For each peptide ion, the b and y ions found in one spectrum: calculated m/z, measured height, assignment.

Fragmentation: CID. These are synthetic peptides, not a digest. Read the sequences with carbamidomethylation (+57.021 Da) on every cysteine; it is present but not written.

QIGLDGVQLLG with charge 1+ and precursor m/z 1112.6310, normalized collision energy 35
412.255: 0.01 = b4, 430.266: 0.03 = y4, 527.282: 0.04 = b5, 586.356: 0.03 = y6, 683.372: 0.16 = b7,
701.383: 0.01 = y7, 811.431: 0.14 = b8, 871.488: 0.13 = y9, 924.515: 0.48 = b9, 984.572: 0.01 = y10,
1037.599: 1.00 = b10

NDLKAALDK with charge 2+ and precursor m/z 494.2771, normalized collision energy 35
147.113: 0.06 = y1, 230.077: 0.22 = b2, 262.140: 0.14 = y2, 343.161: 0.37 = b3, 375.224: 0.08 = y3,
379.742: 1.00 = y7 2+, 437.256: 0.22 = y8 2+, 446.261: 0.16 = y4, 471.256: 0.02 = b4, 517.298: 0.73 = y5,
542.293: 0.04 = b5, 613.330: 0.08 = b6, 645.393: 0.59 = y6, 726.414: 0.10 = b7, 758.477: 0.49 = y7,
841.441: 0.31 = b8, 873.504: 0.02 = y8

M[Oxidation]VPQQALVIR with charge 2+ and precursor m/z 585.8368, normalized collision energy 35
247.111: 0.15 = b2, 288.203: 0.04 = y2, 344.164: 0.03 = b3, 387.271: 0.09 = y3, 414.259: 0.01 = y7 2+,
462.785: 1.00 = y8 2+, 472.222: 0.10 = b4, 500.355: 0.05 = y4, 512.319: 0.03 = y9 2+, 571.393: 0.10 = y5,
600.281: 0.02 = b5, 671.318: 0.03 = b6, 699.451: 0.03 = y6, 784.402: 0.05 = b7, 827.510: 0.02 = y7,
883.471: 0.06 = b8, 924.562: 0.82 = y8, 996.555: 0.05 = b9

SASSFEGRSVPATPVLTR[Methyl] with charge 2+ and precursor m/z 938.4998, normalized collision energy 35
290.182: 0.01 = y2, 403.266: 0.06 = y3, 455.207: 0.08 = b9 2+, 484.300: 0.03 = y9 2+, 502.335: 0.25 = y4,
553.267: 0.03 = b11 2+, 588.786: 0.02 = b12 2+, 599.388: 0.17 = y5, 605.867: 0.03 = y11 2+, 609.251: 0.01 = b6,
634.378: 0.66 = y12 2+, 639.310: 0.04 = b13 2+, 666.273: 0.04 = b7, 687.836: 0.02 = b14 2+, 698.899: 0.06 = y13 2+,
700.435: 0.13 = y6, 737.370: 0.05 = b15 2+, 771.472: 0.05 = y7, 772.433: 0.10 = y14 2+, 793.912: 0.12 = b16 2+,
815.949: 0.07 = y15 2+, 822.374: 0.22 = b8, 844.436: 0.05 = b17 2+, 859.465: 0.11 = y16 2+, 868.525: 1.00 = y8,
894.984: 0.11 = y17 2+, 909.406: 0.14 = b9, 967.594: 0.17 = y9, 1008.474: 0.48 = b10, 1054.625: 0.49 = y10,
1105.527: 0.03 = b11, 1176.564: 0.11 = b12, 1277.612: 0.37 = b13, 1374.665: 0.02 = b14, 1396.791: 0.01 = y13,
1473.733: 0.14 = b15, 1543.859: 0.01 = y14, 1586.817: 0.07 = b16, 1630.891: 0.02 = y15, 1687.865: 0.20 = b17

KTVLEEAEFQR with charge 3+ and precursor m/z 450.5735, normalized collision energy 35
165.113: 0.02 = b3 2+, 175.119: 0.41 = y1, 221.655: 0.06 = b4 2+, 225.627: 0.18 = y3 2+, 230.150: 0.03 = b2,
286.176: 0.17 = b5 2+, 290.148: 0.15 = y4 2+, 303.178: 0.39 = y2, 325.666: 0.40 = y5 2+, 329.218: 0.13 = b3,
350.697: 0.32 = b6 2+, 386.216: 0.87 = b7 2+, 390.188: 0.15 = y6 2+, 442.302: 0.53 = b4, 511.251: 0.13 = y8 2+,
524.271: 0.20 = b9 2+, 560.785: 0.03 = y9 2+, 571.345: 0.49 = b5, 579.289: 1.00 = y4, 588.301: 0.27 = b10 2+,
611.309: 0.08 = y10 2+, 650.326: 0.25 = y5, 700.388: 0.59 = b6, 771.425: 0.28 = b7, 779.368: 0.06 = y6,
900.467: 0.13 = b8

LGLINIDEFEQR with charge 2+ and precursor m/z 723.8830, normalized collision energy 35
284.197: 0.15 = b3, 303.178: 0.08 = y2, 397.281: 0.09 = b4, 432.220: 0.11 = y3, 468.725: 0.01 = y7 2+,
511.324: 0.12 = b5, 525.746: 0.03 = y8 2+, 579.289: 0.38 = y4, 582.288: 0.12 = y9 2+, 624.408: 0.18 = b6,
638.830: 0.10 = y10 2+, 667.341: 0.09 = y11 2+, 708.331: 0.19 = y5, 739.435: 0.06 = b7, 823.358: 1.00 = y6,
868.477: 0.05 = b8, 936.442: 0.35 = y7, 1015.546: 0.06 = b9, 1050.485: 0.96 = y8, 1144.589: 0.06 = b10,
1163.569: 0.17 = y9, 1272.647: 0.05 = b11

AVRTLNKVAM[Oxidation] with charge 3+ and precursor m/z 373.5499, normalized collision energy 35
166.053: 0.08 = y1, 171.113: 0.10 = b2, 214.634: 0.03 = b4 2+, 237.090: 0.07 = y2, 271.176: 0.18 = b5 2+,
289.652: 0.07 = y5 2+, 327.214: 0.04 = b3, 328.198: 0.06 = b6 2+, 336.159: 0.05 = y3, 346.194: 0.32 = y6 2+,
392.245: 0.02 = b7 2+, 428.262: 0.07 = b4, 441.780: 0.12 = b8 2+, 464.254: 0.15 = y4, 474.768: 1.00 = y8 2+,
477.298: 0.21 = b9 2+, 524.303: 0.27 = y9 2+, 541.346: 0.07 = b5, 578.297: 0.43 = y5, 655.389: 0.02 = b6